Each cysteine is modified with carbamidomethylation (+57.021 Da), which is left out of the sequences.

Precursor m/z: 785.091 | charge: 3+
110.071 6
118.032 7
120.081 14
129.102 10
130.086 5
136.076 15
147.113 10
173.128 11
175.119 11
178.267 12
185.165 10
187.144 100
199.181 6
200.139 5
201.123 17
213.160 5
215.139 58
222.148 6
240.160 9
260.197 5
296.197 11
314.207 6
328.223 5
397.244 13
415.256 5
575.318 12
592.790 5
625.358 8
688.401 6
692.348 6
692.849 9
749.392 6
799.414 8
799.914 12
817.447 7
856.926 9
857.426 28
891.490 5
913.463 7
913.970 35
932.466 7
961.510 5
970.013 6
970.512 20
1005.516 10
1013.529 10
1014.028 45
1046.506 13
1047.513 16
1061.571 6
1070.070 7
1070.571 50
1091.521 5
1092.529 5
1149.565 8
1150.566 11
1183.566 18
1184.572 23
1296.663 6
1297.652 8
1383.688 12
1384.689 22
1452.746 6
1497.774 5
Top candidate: TIISLLDTISLHNDEISNNLK
How sure: high, 99%
Modifications: none
Chemical formula: C102H173N27O36
Calculated monoisotopic mass: 2352.2537 Da
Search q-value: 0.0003
Organism: Saccharomyces cerevisiae
Neutral mass: 2352.251 Da
Fragment ions:
110.071 6 imm. H
118.032 7 ?
120.081 14 ?
129.102 10 y1-H2O
130.086 5 y1-NH3
136.076 15 ?
147.113 10 y1
173.128 11 internal-IS-CO
175.119 11 ?
178.267 12 ?
185.165 10 ?
187.144 100 a2
199.181 6 ?
200.139 5 ?
201.123 17 internal-IS
213.160 5 ?
215.139 58 b2
222.148 6 ?
240.160 9 ?
260.197 5 y2
296.197 11 internal-IIS-H2O
314.207 6 internal-IIS
328.223 5 b3
397.244 13 b4-H2O
415.256 5 b4
575.318 12 y5
592.790 5 ?
625.358 8 ?
688.401 6 y6
692.348 6 y12++
692.849 9 y12++ isotope
749.392 6 ?
799.414 8 y14++
799.914 12 y14++ isotope
817.447 7 y7
856.926 9 y15++
857.426 28 ?
891.490 5 ?
913.463 7 y16++
913.970 35 ?
932.466 7 y8
961.510 5 y17-NH3++
970.013 6 y17++
970.512 20 ?
1005.516 10 ?
1013.529 10 y18++
1014.028 45 ?
1046.506 13 y9
1047.513 16 y9 isotope
1061.571 6 ?
1070.070 7 y19++
1070.571 50 ?
1091.521 5 ?
1092.529 5 ?
1149.565 8 ?
1150.566 11 ?
1183.566 18 y10
1184.572 23 y10 isotope
1296.663 6 y11
1297.652 8 ?
1383.688 12 y12
1384.689 22 ?
1452.746 6 ?
1497.774 5 ?

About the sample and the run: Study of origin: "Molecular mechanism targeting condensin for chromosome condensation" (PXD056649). The sample was prepared from Saccharomyces cerevisiae. Conditions of this sample: material: recombinant full-length Sgo1 with condensin holo-complex; treatment: BS3 crosslinking; extract: gel band, GluC then trypsin digest. The digestion used trypsin. Acquisition instrument: Orbitrap Fusion Lumos.